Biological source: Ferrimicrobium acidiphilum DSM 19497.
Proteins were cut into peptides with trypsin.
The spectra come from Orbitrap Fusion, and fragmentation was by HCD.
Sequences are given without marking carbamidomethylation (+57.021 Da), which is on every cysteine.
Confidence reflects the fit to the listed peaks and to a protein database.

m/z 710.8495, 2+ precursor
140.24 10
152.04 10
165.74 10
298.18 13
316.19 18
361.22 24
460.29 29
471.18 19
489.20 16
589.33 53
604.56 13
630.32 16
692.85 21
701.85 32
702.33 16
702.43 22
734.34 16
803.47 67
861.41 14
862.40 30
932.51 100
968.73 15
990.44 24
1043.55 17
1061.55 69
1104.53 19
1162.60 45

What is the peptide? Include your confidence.
SGNTEETLEVVSR (99%)

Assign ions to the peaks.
[(932.51, "y8"), (1061.55, "y9"), (803.47, "y7"), (589.33, "y5"), (1162.60, "y10"), (701.85, "p-H2O^2"), (460.29, "y4"), (361.22, "y3"), (471.18, "b5-H2O"), (1043.55, "y9-H2O"), (489.20, "b5"), (630.32, "y11-NH3^2")]

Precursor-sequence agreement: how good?
By calculation the m/z is 710.8494, which means an error of +0.2 ppm.

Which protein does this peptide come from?
Bifunctional phosphoglucose/phosphomannose isomerase (FEAC_12120, A0A0D8FVD4), residues 92 to 104.

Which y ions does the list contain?
y3, y4, y5, y7, y8, y9 and y10.

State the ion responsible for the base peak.
At m/z 932.51 the ion is y8, which denotes the last 8 residues (ETLEVVSR), charge 1+.